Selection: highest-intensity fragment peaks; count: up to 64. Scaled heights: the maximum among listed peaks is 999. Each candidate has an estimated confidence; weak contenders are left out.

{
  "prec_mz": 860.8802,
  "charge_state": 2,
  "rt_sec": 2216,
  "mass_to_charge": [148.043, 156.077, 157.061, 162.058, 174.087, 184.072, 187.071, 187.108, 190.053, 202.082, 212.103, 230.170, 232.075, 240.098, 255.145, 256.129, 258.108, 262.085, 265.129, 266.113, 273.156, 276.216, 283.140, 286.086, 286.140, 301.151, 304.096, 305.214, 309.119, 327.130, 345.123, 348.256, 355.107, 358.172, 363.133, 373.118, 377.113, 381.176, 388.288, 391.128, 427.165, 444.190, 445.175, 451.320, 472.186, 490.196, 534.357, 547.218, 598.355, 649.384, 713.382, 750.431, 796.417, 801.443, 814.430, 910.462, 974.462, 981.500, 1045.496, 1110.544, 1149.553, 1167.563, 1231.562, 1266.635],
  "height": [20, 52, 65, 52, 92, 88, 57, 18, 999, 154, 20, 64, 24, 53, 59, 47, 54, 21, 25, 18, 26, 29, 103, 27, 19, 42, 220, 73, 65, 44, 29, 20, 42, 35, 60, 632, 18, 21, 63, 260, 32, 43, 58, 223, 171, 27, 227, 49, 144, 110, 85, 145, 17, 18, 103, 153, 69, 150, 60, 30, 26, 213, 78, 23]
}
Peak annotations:
- 451.320: y1 +K(+304.21)
- 598.355: y2 +M(+15.99)
- 713.382: y3 +D
- 814.430: y4 +T
- 974.462: y5 +C(+57.02)
- 1045.496: y6 +A
- 1231.562: y8 +GE
- 190.053: b1 +(+42.01)-M(+15.99)
- 304.096: b2 +N
- 391.128: b3 +S
- 490.196: b4 +V
- 547.218: b5 +G
- 534.357: y2-64
- 649.384: y3-64
- 750.431: y4-64
- 796.417: y4-18
- 910.462: y5-64
- 981.500: y6-64
- 1110.544: y7-64
- 1167.563: y8-64
- 1266.635: y9-64
- 240.098: b2-64
- 286.086: b2-18
- 327.130: b3-64
- 373.118: b3-18
- 472.186: b4-18
- 162.058: a1
- 363.133: a3
- 174.087: NS-28 internal
- 184.072: NS-18 internal
- 187.071: GE internal
- 187.108: SV internal
- 202.082: NS internal
- 232.075: AC(+57.02) internal
- 258.108: GEA internal
- 262.085: C(+57.02)T internal
- 283.140: NSV-18 internal
- 286.140: VGE internal
- 301.151: NSV internal
- 358.172: NSVG internal
- 377.113: C(+57.02)TD internal
- 305.214: tag ion
Ranking:
  (+42.01)-M(+15.99)NSVGEAC(+57.02)TDM(+15.99)K(+304.21) - 0.99
Mods: acetylation on the N-terminus, oxidation on M1, carbamidomethylation on C8, oxidation on M11 and a TMTpro tag on K12
Calculated monoisotopic mass: 1719.7438 Da
Precursor error: +1.2 ppm
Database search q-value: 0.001
Neutral mass: 1719.746 Da
Order not shown by the fragments: none

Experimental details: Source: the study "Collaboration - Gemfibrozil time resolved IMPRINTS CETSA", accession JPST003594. Source organism: Homo sapiens. The sample: strain: PC3; fraction: 17. Digestion enzyme: trypsin. The mass spectrometer used was Q Exactive, with HCD as the fragmentation method.